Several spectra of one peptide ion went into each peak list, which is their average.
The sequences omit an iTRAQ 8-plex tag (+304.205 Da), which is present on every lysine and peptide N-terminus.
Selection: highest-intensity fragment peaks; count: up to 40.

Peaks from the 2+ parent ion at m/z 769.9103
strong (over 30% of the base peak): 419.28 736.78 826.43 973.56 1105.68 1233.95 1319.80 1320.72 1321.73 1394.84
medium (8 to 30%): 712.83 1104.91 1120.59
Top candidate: GGFMEFDK (confidence 0.90)
Modified residues: only the fixed ones | Calculated mass: 1537.8060 Da | Explained intensity: 29% | Backbone bonds with an ion: 3 of 7 | Taxon: Arabidopsis thaliana | Residues whose order the peaks leave open: G1-G2, M4-E5, F6-K8
Peaks accounted for: 973.56 is y5, 1120.59 is y6, 419.28 is b2, 826.43 is b5

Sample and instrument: Source species: Arabidopsis thaliana. Fragmentation was done with CID. Fragment masses are of low resolution, good to about 0.5 m/z.